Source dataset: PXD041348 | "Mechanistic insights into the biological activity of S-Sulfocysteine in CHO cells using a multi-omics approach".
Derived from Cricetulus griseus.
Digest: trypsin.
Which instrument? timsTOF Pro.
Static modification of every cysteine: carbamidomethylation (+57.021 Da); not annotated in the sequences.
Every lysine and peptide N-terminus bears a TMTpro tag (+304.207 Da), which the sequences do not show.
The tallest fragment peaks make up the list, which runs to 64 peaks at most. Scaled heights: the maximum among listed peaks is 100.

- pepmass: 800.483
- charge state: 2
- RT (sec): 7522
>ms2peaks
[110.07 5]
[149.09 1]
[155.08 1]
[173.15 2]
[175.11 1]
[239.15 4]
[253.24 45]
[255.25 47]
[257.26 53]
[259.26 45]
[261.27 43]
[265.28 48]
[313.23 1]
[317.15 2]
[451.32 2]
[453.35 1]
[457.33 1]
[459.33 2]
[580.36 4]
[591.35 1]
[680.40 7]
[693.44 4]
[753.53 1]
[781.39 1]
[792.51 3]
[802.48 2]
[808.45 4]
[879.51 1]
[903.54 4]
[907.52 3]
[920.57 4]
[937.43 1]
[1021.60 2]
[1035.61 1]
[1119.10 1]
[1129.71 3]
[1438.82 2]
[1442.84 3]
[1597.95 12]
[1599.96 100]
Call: FIDQVIEK (90%)
Mods: only the fixed ones
Theoretical neutral mass: 1598.9529 Da
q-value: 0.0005
Protein match: Poly(A)-specific ribonuclease PARN (Parn, A0A9J7GF52)
Location: 173-180
Protein's organism: Cricetulus griseus
Order taken from the database: F1-I2
Identified fragments:
ion	m/z
p	1599.96
b3	680.40
y5-NH3	903.54
b4	808.45
y5	920.57
y2	580.36
y3	693.44
y4	792.51
b5	907.52
y1	451.32
y6	1035.61